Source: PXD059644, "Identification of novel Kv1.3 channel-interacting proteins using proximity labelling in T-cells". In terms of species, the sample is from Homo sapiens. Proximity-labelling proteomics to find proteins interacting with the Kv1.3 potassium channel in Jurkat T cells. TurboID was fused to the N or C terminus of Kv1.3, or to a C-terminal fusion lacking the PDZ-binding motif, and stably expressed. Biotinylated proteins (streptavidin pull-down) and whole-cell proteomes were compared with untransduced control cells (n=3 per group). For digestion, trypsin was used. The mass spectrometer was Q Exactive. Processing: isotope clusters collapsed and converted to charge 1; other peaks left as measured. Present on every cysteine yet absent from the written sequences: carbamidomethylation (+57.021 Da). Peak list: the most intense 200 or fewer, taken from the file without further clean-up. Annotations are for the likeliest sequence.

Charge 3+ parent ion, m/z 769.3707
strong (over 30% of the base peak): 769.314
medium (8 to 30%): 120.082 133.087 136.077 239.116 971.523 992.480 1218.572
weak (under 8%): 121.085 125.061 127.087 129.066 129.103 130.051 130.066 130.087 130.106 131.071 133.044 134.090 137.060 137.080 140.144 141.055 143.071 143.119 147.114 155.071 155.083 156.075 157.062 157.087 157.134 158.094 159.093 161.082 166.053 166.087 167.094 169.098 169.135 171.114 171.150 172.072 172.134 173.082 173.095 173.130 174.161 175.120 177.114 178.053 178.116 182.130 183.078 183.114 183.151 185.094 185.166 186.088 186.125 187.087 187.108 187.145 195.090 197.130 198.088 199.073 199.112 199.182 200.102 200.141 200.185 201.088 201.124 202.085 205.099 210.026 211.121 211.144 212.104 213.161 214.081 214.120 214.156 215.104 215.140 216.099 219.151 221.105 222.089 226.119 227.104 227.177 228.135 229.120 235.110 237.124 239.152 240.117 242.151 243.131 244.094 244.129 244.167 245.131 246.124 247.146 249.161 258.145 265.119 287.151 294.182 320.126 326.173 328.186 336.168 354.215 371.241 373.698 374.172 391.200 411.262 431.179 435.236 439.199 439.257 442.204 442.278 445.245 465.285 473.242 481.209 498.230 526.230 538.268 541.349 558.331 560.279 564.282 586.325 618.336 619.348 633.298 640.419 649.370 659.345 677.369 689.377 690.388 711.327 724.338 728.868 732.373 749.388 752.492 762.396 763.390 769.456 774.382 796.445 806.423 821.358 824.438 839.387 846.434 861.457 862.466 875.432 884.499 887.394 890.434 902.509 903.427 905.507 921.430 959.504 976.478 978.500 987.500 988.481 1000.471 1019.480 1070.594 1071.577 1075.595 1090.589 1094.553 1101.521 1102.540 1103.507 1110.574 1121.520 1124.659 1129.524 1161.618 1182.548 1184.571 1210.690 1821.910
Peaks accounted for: 992.480 y(8); 1121.520 y(9) +E; 1218.572 y(10) +P; 239.116 b(2) +TH; 336.168 b(3) +P; 435.236 b(4) +V; 564.282 b(5) +E; 677.369 b(6) +I; 824.438 b(7) +F; 987.500 b(8) +Y; 201.088 y(2)-H2O; 1103.507 y(9)-H2O; 221.105 b(2)-H2O; 806.423 b(7)-H2O; 211.121 a(2); 649.370 a(6); 796.445 a(7); 959.504 a(8); 326.173 internal PVE; 439.257 internal PVEI; 586.325 internal PVEIF; 774.382 internal PERDYL; 120.082 imm(F); 136.077 imm(Y); 121.085 imm(F) iso1; 137.080 imm(Y) iso1; 240.117 b(2) iso1
Call: THPVEIFYTPEPERDYLEA (high)
Mods: none; Explained intensity: 25%; Backbone bonds with an ion: 10 of 18; From protein: ATP-dependent RNA helicase DHX15 (DHX15, O43143); Residues: 316-334; Organism: Homo sapiens; Measured neutral mass: 2305.090 Da; Peptide ends: one end was not made by the enzyme; Residues whose order the peaks leave open: T1-H2, P12-A19